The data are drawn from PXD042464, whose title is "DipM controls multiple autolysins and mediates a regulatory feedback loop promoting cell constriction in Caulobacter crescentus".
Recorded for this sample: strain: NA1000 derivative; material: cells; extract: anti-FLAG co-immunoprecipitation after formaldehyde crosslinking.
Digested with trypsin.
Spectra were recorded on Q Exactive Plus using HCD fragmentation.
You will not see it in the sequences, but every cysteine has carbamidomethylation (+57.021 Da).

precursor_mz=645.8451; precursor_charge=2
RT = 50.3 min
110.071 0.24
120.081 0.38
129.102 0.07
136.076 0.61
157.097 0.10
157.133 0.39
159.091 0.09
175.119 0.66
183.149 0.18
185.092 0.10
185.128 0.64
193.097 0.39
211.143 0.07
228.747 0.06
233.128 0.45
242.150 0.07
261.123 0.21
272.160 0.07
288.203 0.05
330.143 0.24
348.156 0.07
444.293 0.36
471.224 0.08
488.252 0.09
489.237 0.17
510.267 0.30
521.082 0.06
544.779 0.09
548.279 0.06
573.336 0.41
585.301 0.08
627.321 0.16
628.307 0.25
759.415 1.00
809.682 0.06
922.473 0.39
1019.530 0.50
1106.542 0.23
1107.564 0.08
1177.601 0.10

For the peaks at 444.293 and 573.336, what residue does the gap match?
Gap of 129.043 observed, consistent with residue mass 129.043 for glutamate (E).

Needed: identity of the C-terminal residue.
Arginine, R.

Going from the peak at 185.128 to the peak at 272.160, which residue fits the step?
A difference of 87.032 is observed; it matches serine (S), residue mass 87.032.

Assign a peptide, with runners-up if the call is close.
LASPYWEGVLR
Assignment confidence: very high

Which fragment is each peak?
GV-CO internal 129.102; imm(Y) 136.076; GV internal 157.097; a2 157.133; imm(W) 159.091; y1 175.119; SP internal 185.092; b2 185.128; PY-CO internal 233.128; PY internal 261.123; b3 272.160; y2 288.203; SPY-H2O internal 330.143; SPY internal 348.156; y4 444.293; y8++ 510.267; y9-H2O++ 544.779; y5 573.336; y6 759.415; y7 922.473; y8 1019.530; y10 1177.601

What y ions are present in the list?
y1, y2, y4, y5, y6, y7, y8 and y10.

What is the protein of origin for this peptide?
Glutamate synthase [NADPH] large chain (gltB, A0A0H3CDU5), residues 1443 to 1453.